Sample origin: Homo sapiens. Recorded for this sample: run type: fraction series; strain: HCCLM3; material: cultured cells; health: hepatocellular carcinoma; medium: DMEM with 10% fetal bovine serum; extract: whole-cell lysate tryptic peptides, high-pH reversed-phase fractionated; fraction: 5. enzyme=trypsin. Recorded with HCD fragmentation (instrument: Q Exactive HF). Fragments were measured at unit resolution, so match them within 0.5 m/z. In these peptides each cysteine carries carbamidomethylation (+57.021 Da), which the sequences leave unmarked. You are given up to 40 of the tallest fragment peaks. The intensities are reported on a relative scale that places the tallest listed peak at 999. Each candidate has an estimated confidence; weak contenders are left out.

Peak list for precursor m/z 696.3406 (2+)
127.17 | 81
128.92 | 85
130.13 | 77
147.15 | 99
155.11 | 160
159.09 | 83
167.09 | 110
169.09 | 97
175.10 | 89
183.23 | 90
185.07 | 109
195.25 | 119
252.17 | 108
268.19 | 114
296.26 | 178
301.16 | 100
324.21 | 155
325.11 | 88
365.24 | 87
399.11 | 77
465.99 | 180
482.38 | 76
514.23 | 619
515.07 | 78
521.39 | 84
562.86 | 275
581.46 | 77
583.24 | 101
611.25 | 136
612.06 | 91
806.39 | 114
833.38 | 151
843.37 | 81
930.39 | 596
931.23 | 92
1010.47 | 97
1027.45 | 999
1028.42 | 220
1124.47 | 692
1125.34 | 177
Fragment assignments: y1 175.10; y3 482.38; y4 583.24; y6 833.38; y7 930.39; y7(2+) 465.99; y8 1027.45; y8(2+) 514.23; y9 1124.47; y9(2+) 562.86; y10(2+) 611.25; b3 268.19; b4 365.24; y8-17 1010.47; y7 M+1 931.23; y8 M+1 1028.42; y9 M+1 1125.34
What it could be:
1. LGPPPPSYTCFR (99%)
Theoretical neutral mass: 1390.6704 Da
Cleavages seen: 8 of 11
Precursor neutral mass: 1390.667 Da
Specificity: one end was not made by the enzyme